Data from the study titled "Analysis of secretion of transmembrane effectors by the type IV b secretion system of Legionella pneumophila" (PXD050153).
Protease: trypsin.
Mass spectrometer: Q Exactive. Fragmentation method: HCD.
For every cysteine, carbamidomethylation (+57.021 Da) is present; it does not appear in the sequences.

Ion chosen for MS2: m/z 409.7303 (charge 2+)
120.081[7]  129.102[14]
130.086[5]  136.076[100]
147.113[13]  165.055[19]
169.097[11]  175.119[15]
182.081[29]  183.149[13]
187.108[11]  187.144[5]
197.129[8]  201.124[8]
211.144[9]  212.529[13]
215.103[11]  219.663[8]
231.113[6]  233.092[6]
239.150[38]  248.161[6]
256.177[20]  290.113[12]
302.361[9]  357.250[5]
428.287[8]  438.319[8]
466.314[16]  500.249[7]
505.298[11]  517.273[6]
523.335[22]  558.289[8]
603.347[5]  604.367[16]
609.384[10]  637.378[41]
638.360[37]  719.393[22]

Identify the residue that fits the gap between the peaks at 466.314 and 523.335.
The residue matching the gap of 57.021 is glycine (G), residue mass 57.021.

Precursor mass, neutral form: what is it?
From (m/z − 1.00728) × 2 we get 817.446 Da.

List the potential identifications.
1) VRPLGNY [98%]

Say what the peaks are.
136.076 imm(Y); 182.081 y1; 183.149 int PL-CO; 211.144 int PL; 239.150 b2-NH3; 256.177 b2; 438.319 a4; 466.314 b4; 523.335 b5; 609.384 a6; 637.378 b6

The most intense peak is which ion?
Ion imm(Y) is the peak at m/z 136.076: the immonium ion of tyrosine.

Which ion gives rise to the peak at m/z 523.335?
Ion b5 is the peak at m/z 523.335: the first 5 residues (VRPLG), charge 1+.

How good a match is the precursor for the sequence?
Calculation gives m/z 409.7296, hence an error of +1.7 ppm.

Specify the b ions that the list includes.
b2, b4, b5 and b6.